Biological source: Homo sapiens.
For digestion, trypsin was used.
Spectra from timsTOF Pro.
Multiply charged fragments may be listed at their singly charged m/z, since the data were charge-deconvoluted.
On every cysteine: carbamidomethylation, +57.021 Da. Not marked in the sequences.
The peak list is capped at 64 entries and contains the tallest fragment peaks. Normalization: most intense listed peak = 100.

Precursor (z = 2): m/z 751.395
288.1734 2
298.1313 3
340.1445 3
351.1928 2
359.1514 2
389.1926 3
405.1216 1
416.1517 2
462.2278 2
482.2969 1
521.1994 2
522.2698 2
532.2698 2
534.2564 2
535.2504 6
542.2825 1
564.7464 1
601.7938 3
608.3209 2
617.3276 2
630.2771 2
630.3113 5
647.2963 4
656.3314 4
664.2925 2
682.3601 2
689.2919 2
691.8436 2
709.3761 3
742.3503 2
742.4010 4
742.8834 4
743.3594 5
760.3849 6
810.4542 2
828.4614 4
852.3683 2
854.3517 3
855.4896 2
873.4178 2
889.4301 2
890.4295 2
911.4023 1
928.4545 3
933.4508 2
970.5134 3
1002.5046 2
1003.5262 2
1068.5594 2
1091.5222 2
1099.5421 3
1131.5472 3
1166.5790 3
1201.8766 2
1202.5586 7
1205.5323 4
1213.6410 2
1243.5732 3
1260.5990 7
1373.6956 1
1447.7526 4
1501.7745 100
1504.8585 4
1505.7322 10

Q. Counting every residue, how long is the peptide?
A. Length: 12 residues.

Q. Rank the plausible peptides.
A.
  KLEELELDEQQK, 90%

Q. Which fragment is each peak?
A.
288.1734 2 ?
298.1313 3 ?
340.1445 3 ?
351.1928 2 ?
359.1514 2 ?
389.1926 3 ?
405.1216 1 ?
416.1517 2 ?
462.2278 2 ?
482.2969 1 ?
521.1994 2 ?
522.2698 2 ?
532.2698 2 y4
534.2564 2 ?
535.2504 6 ?
542.2825 1 ?
564.7464 1 ?
601.7938 3 ?
608.3209 2 ?
617.3276 2 ?
630.2771 2 y5-NH3
630.3113 5 ?
647.2963 4 y5
656.3314 4 ?
664.2925 2 ?
682.3601 2 ?
689.2919 2 ?
691.8436 2 ?
709.3761 3 ?
742.3503 2 ?
742.4010 4 b6
742.8834 4 precursor-NH3++
743.3594 5 y6-NH3
760.3849 6 y6
810.4542 2 ?
828.4614 4 ?
852.3683 2 ?
854.3517 3 ?
855.4896 2 b7
873.4178 2 ?
889.4301 2 y7
890.4295 2 ?
911.4023 1 ?
928.4545 3 ?
933.4508 2 ?
970.5134 3 b8
1002.5046 2 y8
1003.5262 2 ?
1068.5594 2 ?
1091.5222 2 ?
1099.5421 3 b9
1131.5472 3 y9
1166.5790 3 ?
1201.8766 2 ?
1202.5586 7 ?
1205.5323 4 ?
1213.6410 2 ?
1243.5732 3 y10-NH3
1260.5990 7 y10
1373.6956 1 y11
1447.7526 4 ?
1501.7745 100 precursor
1504.8585 4 ?
1505.7322 10 ?